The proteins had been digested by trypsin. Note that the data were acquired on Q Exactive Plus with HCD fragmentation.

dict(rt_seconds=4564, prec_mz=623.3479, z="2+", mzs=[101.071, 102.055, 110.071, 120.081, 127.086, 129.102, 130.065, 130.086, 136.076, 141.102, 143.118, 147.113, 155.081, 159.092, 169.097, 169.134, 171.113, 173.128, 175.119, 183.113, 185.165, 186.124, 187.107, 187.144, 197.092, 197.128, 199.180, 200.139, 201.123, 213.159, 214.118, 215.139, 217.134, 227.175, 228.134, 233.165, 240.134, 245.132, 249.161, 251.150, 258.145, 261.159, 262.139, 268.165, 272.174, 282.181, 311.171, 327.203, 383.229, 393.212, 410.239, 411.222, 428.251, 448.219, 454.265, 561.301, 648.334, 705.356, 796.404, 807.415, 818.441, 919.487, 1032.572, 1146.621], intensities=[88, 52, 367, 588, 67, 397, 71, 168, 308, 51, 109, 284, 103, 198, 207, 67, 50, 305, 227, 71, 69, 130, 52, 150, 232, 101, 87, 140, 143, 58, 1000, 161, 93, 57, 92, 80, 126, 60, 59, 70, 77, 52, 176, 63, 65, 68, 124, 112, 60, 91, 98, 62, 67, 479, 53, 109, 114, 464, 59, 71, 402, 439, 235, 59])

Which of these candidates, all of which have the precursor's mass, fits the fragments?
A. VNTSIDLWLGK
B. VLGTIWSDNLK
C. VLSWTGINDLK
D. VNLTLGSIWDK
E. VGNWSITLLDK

Option D, VNLTLGSIWDK. b and y ions matched in the spectrum: 4 for A, 3 for B, 3 for C, 13 for D and 3 for E.

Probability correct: 0.99
Assignments: 147.113: y1, 262.139: y2, 448.219: y3, 561.301: y4, 648.334: y5, 705.356: y6, 818.441: y7, 919.487: y8, 1032.572: y9, 1146.621: y10, 214.118: b2, 327.203: b3, 428.251: b4, 129.102: y1-H2O, 130.086: y1-NH3, 197.092: b2-NH3, 410.239: b4-H2O, 411.222: b4-NH3, 186.124: a2, 143.118: internal-LG-CO, 171.113: internal-LG, 173.128: internal-SI-CO, 183.113: internal-SI-H2O, 187.144: internal-LT-CO, 197.128: internal-LT-H2O, 200.139: internal-NL-CO, 201.123: internal-SI, 215.139: internal-LT, 228.134: internal-NL, 240.134: internal-LGS-H2O, 258.145: internal-LGS, 159.092: Imm-W